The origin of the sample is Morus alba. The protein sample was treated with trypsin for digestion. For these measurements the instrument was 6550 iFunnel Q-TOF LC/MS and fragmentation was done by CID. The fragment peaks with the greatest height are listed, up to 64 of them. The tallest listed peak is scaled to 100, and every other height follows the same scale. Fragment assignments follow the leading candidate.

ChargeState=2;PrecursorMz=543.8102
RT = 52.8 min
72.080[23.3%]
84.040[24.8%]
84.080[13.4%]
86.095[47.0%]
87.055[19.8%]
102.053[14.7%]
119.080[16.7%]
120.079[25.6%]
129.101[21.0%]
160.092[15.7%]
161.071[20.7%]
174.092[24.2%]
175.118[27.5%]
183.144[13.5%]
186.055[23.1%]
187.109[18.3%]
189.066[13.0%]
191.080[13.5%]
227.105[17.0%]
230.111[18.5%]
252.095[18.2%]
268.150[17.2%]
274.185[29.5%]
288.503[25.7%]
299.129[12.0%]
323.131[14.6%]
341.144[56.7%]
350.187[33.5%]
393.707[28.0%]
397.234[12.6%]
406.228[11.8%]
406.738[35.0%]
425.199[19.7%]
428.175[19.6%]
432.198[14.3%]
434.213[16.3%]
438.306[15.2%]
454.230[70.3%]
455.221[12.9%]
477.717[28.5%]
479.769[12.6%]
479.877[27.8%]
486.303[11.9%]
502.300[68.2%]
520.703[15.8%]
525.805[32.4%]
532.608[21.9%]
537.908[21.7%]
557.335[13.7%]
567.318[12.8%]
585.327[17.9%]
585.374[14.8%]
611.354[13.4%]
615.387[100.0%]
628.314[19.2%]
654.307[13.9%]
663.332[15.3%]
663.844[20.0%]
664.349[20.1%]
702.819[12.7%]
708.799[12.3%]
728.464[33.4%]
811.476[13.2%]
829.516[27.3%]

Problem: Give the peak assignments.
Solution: {"y1+ +R": 175.118, "y2+ +V": 274.185, "y4+ +EV": 502.300, "y5+ +I": 615.387, "y6+ +L": 728.464, "y7+ +T": 829.516, "b6+": 585.327, "b4-H2O+": 341.144, "b5-H2O+": 454.230, "b6-H2O+": 567.318, "a1+": 102.053, "a3+": 230.111, "imm(V)": 72.080, "imm(L/I)": 86.095}

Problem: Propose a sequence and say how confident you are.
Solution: EGATLIEVVR 0.99

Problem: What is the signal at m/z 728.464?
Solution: m/z 728.464 is identified as y6+, representing the last 6 residues (LIEVVR), charge 1+.

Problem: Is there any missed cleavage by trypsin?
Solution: Zero.

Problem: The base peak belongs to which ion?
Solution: The peak at m/z 615.387 is y5+: the last 5 residues (IEVVR), charge 1+.